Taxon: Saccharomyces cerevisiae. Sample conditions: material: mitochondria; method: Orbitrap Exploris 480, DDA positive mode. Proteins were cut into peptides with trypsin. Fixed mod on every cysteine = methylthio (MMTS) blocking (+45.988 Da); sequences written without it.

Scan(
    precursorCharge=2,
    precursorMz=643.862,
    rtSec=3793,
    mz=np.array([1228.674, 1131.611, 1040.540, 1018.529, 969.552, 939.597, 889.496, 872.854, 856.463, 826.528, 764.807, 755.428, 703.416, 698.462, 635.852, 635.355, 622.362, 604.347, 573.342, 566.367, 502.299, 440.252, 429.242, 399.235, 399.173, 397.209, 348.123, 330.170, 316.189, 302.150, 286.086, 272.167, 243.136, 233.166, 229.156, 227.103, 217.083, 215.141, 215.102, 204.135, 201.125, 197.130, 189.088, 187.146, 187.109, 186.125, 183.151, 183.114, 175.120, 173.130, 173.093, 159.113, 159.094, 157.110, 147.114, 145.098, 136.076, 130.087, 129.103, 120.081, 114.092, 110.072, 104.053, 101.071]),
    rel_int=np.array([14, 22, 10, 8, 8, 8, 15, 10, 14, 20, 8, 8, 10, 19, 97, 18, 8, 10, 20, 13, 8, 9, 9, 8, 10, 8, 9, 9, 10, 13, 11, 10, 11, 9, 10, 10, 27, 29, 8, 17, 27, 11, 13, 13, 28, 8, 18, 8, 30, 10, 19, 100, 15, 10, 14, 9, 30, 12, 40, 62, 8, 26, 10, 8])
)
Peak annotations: 175.120 = y1+; 272.167 = y2+; 698.462 = y6+; 826.528 = y7+; 939.597 = y8+; 348.123 = b3+; 157.110 = y1-H2O+; 635.355 = precursor-NH3++; 101.071 = imm(Q); 104.053 = imm(M)
Best candidate: MSELQLVLTPR, 0.60; alternatively something unlisted, 0.40